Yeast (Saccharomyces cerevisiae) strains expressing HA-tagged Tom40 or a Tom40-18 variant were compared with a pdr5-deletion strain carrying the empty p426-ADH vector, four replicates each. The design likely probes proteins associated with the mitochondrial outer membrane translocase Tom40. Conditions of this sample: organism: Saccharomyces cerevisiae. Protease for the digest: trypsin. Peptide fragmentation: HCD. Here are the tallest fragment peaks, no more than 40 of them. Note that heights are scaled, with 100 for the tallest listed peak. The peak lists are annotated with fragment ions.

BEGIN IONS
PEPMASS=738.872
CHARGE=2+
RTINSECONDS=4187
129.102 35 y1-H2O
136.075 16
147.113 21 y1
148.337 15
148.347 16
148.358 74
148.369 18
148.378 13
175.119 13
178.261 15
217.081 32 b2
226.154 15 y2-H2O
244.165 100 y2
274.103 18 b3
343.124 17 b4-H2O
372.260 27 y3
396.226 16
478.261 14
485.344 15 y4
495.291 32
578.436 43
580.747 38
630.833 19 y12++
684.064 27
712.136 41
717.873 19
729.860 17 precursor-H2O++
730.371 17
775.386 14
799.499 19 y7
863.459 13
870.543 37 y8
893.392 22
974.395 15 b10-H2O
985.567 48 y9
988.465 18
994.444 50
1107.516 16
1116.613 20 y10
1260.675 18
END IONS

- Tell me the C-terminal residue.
  Lysine, i.e. K.

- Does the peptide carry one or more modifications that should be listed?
  No modification to report.

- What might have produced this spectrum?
  TDGSMDASNILKPK (99%)